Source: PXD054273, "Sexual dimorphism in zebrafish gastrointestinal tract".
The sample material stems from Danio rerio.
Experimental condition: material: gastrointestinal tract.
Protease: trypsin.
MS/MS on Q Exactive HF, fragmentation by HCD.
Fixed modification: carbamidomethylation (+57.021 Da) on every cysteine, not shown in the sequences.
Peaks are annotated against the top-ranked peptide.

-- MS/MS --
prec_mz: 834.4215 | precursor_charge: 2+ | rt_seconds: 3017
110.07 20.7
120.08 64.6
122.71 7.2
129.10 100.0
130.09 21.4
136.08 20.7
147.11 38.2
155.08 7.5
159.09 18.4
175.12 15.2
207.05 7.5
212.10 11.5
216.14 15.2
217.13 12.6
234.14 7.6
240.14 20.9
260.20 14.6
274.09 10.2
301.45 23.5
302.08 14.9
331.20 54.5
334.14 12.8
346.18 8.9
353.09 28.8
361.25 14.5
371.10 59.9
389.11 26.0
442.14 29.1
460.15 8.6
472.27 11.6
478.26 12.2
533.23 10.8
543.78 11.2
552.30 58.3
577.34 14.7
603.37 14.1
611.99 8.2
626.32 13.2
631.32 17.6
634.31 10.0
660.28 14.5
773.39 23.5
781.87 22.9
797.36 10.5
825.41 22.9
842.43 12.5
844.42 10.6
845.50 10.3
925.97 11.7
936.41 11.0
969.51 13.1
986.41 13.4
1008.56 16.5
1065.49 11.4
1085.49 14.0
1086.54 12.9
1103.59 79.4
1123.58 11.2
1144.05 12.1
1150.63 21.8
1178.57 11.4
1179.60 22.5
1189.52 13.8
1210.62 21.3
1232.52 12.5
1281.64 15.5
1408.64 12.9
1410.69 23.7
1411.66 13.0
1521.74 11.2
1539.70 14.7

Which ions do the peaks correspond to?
{"147.11": "y1 +K", "260.20": "y2 +I", "361.25": "y3 +T", "603.37": "y5 +LE", "845.50": "y7 +LE", "1008.56": "y8 +Y", "1123.58": "y9 +D", "1210.62": "y10 +S", "1281.64": "y11 +A", "1410.69": "y12 +E", "660.28": "b6", "936.41": "b8 +YL", "1065.49": "b9 +E", "533.23": "b9^2", "1178.57": "b10 +L", "1408.64": "b12 +ET", "1521.74": "b13 +I", "129.10": "y1-H2O", "130.09": "y1-NH3", "472.27": "y4-H2O", "240.14": "b2-H2O", "825.41": "precursor-H2O^2", "136.08": "imm Y"}

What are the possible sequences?
KEEASDYLELETIK 99%

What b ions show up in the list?
b6, b8, b9, b10, b12 and b13.

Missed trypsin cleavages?
The enzyme failed to cut after K1, giving a count of 1.

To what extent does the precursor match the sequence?
Against the calculated m/z of 834.4224, the error is -1.0 ppm.